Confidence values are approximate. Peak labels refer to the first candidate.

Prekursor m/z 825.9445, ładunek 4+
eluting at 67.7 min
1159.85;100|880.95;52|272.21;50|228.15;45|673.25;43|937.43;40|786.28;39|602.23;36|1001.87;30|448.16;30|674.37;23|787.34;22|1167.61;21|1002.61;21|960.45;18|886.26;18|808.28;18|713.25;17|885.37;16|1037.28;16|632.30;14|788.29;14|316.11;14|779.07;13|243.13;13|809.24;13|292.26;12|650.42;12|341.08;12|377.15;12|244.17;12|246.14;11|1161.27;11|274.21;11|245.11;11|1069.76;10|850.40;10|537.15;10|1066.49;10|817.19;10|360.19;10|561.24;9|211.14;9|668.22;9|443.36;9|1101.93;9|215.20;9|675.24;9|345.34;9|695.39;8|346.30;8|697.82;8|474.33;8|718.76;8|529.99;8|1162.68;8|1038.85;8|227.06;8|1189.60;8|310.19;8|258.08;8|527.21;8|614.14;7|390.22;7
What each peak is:
m/z 274.21: y2 +VR
m/z 602.23: y5 +QEA
m/z 673.25: y6 +A
m/z 786.28: y7 +L
m/z 885.37: y8 +V
m/z 443.36: y8^2+
m/z 650.42: y12^2+
m/z 272.21: b3 +TLG
m/z 527.21: b5 +RV
m/z 880.95: b16^2+
m/z 937.43: b17^2+ +I
m/z 1001.87: b18^2+ +E
m/z 668.22: b18^3+
m/z 674.37: y6 M+1
m/z 787.34: y7 M+1
Call: TLGRVPTVQEIADHLEIEAEDVVLAQEAVR
Assignment confidence: 0.99
Other possibilities: none
Modified residues: none
Calculated mass: 3299.7361 Da
Precursor error: +3.9 ppm
Explained intensity: 37%
Observed mass: 3299.749 Da
Stretches of unproven order: T1-G3, R4-V5, P6-E16, A19-V22, Q26-A28, V29-R30

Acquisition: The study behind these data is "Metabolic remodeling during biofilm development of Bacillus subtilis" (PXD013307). Organism of origin: Bacillus subtilis subsp. subtilis NCIB 3610 = ATCC 6051 = DSM 10. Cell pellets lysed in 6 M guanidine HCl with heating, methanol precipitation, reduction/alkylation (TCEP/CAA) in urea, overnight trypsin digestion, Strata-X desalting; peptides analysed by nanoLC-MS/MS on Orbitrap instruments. Experimental condition: strain: NCIB 3610; material: pellicle biofilm cells; time: 32 h. Digestion was done with trypsin. Peptides were fragmented with HCD. Fragment masses are of low resolution, good to about 0.5 m/z.